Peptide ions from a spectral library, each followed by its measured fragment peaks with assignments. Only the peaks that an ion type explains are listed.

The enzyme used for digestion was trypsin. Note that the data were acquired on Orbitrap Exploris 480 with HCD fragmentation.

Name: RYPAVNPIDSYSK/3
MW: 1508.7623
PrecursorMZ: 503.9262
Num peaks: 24
129.102 31 y1-H2O
130.086 12 y1-NH3
136.076 14 Imm-Y
147.113 29 y1
209.116 6 b3^2
234.145 14 y2
320.169 19 b2
326.171 8 internal PID
397.207 5 y3
405.206 44 y7^2
413.199 4 internal PIDS
460.268 14 a4
484.239 11 y4
488.261 100 b4
559.336 25 a5
581.257 5 y5-H2O
587.329 62 b5
599.266 42 y5
673.377 6 a6
701.372 57 b6
712.354 18 y6
791.385 5 y7-H2O
809.403 60 y7
923.438 9 y8
Conf.: confident, 99%

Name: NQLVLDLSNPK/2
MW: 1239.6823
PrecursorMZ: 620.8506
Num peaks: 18
101.071 33 Imm-Q
129.102 85 y1-H2O
130.086 16 y1-NH3
147.113 43 y1
226.080 31 b2-NH3
243.109 100 b2
244.165 22 y2
339.165 14 b3-NH3
356.195 48 b3
358.213 10 y3
445.243 12 y4
455.265 8 b4
558.329 17 y5
665.365 14 b6-H2O
673.352 30 y6
786.436 79 y7
885.509 72 y8
998.592 60 y9
Conf.: confident, 99%